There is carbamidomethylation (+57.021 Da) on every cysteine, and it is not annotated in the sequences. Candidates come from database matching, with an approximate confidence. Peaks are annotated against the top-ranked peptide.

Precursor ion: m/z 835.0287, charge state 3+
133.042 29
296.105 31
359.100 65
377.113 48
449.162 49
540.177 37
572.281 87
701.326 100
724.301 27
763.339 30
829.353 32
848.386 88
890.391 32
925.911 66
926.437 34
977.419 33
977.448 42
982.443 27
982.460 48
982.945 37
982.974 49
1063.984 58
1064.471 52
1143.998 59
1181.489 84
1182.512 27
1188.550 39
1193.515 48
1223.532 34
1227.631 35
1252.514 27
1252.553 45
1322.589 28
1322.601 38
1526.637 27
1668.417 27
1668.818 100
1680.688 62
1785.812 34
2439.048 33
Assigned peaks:
701.33: y5
848.39: y6
572.28: y4
1181.49: y9
925.91: y15++
359.10: b3-H2O
1680.69: y13
1144.00: y18++
1063.98: y17++
1064.47: y17++ M+1
982.97: y16++ M+1
377.11: b3
982.46: y16++
977.45: y7
540.18: b4
829.35: prec-NH3+++
890.39: y14++
133.04: immonium C(cam)
1322.59: b11
1252.51: y10
724.30: b6
1526.64: b13
Suggested sequence: DTCYIAVHQYAGM[Oxidation]EFESYFR
Certainty: secure, 99%
Other possibilities: none
PTMs: oxidation on M13
Formula: C112H155N27O35S2
Monoisotopic mass: 2502.0620 Da
Precursor mass error: +0.9 ppm
Matched intensity: 62%
Cleavages seen: 12 of 19
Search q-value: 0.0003
Observed mass: 2502.064 Da
Residues whose order the peaks leave open: D1-T2, H8-Y10, G12-M13, S17-R20

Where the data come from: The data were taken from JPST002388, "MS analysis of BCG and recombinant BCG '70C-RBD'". Sample details: organism: Mycobacterium bovis BCG; medium: Sauton medium; extract: SDS-PAGE gel band, in-gel trypsin digest. Proteins were proteolysed with trypsin. The instrument used was TripleTOF 5600.